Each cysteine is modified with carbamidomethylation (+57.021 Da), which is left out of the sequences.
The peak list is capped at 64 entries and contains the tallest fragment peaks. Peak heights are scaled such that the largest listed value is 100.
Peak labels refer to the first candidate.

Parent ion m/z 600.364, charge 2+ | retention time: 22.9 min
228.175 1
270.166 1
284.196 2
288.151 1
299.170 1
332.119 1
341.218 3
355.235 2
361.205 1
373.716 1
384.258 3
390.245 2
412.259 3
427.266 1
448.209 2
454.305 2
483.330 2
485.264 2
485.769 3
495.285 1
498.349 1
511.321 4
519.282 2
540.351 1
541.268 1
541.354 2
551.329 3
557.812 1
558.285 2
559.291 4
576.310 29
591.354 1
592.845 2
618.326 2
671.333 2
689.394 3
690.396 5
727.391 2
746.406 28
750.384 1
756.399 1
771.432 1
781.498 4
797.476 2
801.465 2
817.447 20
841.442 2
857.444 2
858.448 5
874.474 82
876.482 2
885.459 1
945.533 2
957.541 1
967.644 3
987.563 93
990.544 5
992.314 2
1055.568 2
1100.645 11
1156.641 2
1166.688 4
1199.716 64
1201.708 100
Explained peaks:
  284.20 IIG internal
  299.17 IGAG internal
  355.24 IIGA internal
  373.72 y7++
  390.25 y3
  454.31 b5
  483.33 a6
  485.77 y10-NH3++
  511.32 b6
  519.28 y4
  559.29 y5-NH3
  576.31 y5
  591.35 p-H2O++
  689.39 y6
  746.41 y7
  817.45 y8
  857.44 y9-NH3
  874.47 y9
  987.56 y10
  1100.65 y11
  1199.72 p
First choice: VIIGAGIGESRK (confidence 99%)
Chemical formula: C52H94N16O16; Monoisotopic mass: 1198.7034 Da; Cleavages seen: 9 of 11; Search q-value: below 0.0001; Protein match: Long-chain fatty acid transport protein (SAMN05444388_101530, A0A1M5GR50); Species: Flavobacterium johnsoniae

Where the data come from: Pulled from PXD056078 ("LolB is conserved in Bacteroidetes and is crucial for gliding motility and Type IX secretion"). organism=Flavobacterium johnsoniae. The protein sample was treated with trypsin for digestion. Source instrument: timsTOF Pro.